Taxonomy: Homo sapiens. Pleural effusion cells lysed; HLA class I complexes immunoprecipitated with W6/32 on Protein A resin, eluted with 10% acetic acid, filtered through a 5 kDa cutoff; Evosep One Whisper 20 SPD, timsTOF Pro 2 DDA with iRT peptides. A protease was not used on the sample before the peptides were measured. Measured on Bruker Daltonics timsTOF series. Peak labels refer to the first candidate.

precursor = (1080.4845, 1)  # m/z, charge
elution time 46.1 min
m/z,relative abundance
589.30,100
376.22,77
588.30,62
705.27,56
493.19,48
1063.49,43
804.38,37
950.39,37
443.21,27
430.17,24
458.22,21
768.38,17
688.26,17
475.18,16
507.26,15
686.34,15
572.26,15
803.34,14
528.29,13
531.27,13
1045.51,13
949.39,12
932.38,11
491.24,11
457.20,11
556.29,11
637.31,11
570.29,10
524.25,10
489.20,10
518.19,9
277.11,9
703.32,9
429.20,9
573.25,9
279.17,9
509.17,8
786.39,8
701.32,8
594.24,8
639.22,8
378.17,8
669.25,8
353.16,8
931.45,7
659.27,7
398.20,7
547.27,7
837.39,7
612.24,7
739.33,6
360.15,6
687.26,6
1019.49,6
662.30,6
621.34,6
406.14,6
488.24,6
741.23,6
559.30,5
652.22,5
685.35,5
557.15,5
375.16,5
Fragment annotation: 277.11 (b2+); 279.17 (y2+); 360.15 (internal DPF); 376.22 (y3+); 378.17 (b3+); 457.20 (internal PDPF); 475.18 (b4-H2O+); 491.24 (y4+); 493.19 (b4+); 570.29 (y5-H2O+); 588.30 (y5+); 687.26 (b6-H2O+); 703.32 (y6+); 705.27 (b6+); 804.38 (y7+); 949.39 (b8+)
Suggested sequence: FETDPDPFL
Est. probability: 99%
Theoretical neutral mass: 1079.4811 Da; Error: -3.6 ppm; Backbone bonds with an ion: 7 of 8; Protein match: Zinc finger protein 395 (ZNF395, Q9H8N7); Location: 255-263; Species: Homo sapiens; Measured neutral mass: 1079.477 Da